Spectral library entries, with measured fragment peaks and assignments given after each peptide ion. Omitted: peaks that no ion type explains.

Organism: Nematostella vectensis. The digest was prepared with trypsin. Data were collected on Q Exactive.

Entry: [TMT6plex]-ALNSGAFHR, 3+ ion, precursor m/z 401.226
110.071 54 H immonium
112.087 9 R-NH3 immonium
117.066 4 internal SG-CO
120.081 80 F immonium
145.060 9 internal SG
175.118 100 y1
230.169 25 tag ion
257.139 5 internal FH-CO
273.211 17 a1
285.133 15 internal FH
295.150 18 y2-NH3
301.206 98 b1
312.177 83 y2
386.295 24 a2
414.290 96 b2
442.219 8 y3-NH3
459.245 98 y3
500.338 11 a3
528.333 65 b3
530.282 48 y4
570.277 4 y5-NH3
587.302 44 y5
587.370 8 a4
597.353 38 b4-H2O
615.365 9 b4
644.388 4 a5
654.376 4 b5-H2O
655.359 24 b5-NH3
672.385 24 b5
674.334 21 y6
715.427 6 a6
726.395 5 b6-NH3
743.423 6 b6
ID confidence: almost certain, 99%

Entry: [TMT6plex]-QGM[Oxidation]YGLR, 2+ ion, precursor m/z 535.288
112.087 14 R-NH3 immonium
136.075 26 Y immonium
158.092 30 y1-NH3
175.118 100 y1
230.169 51 tag ion
271.175 9 y2-NH3
328.197 8 y3-NH3
330.232 23 a1
358.228 16 b1
415.249 10 b2
491.260 13 y4-NH3
498.286 22 b3-CH4SO
508.287 10 y4
562.284 12 b3
648.344 24 y6-CH4SO
661.348 13 b4-CH4SO
718.370 54 b5-CH4SO
782.367 10 b5
ID confidence: almost certain, 99%

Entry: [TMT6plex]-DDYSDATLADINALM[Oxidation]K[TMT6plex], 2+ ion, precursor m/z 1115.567
136.075 7 Y immonium
230.169 100 tag ion
345.195 23 b1
376.274 78 y1
459.311 33 y2-CH4SO
460.222 60 b2
523.311 9 y2
572.394 18 y3-CH4SO
623.285 14 b3
643.430 11 y4-CH4SO
710.324 9 b4
757.473 20 y5-CH4SO
825.343 75 b5
870.557 26 y6-CH4SO
896.379 21 b6
934.554 11 y6
979.416 13 b7-H2O
985.586 10 y7-CH4SO
997.427 25 b7
1056.623 17 y8-CH4SO
1110.507 16 b8
1169.703 10 y9-CH4SO
1181.550 12 b9
1270.754 9 y10-CH4SO
1296.574 52 b10
1341.791 15 y11-CH4SO
1594.732 11 b13
ID confidence: almost certain, 99%

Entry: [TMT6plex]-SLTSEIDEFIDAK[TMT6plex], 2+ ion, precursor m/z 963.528
120.080 6 F immonium
230.169 61 tag ion
245.075 2 internal DE
289.206 7 a1
317.201 29 b1
376.274 29 y1
402.290 10 a2
412.274 2 b2-H2O
430.285 24 b2
447.311 100 y2
503.337 3 a3
513.322 2 b3-H2O
531.332 18 b3
562.337 24 y3
590.369 2 a4
600.350 3 b4-H2O
618.363 9 b4
675.420 12 y4
719.410 9 a5
729.395 4 b5-H2O
747.405 31 b5
822.487 12 y5
832.492 3 a6
860.488 16 b6
933.521 4 y6-H2O
951.531 21 y6
975.514 33 b7
1066.557 13 y7
1076.568 3 a8
1104.557 22 b8
1179.642 10 y8
1223.626 4 a9
1233.610 2 b9-H2O
1251.625 17 b9
1308.684 4 y9
1364.709 7 b10
1395.715 9 y10
1461.724 3 b11-H2O
1479.734 29 b11
1496.763 10 y11
1550.768 5 b12
1609.845 4 y12
ID confidence: almost certain, 99%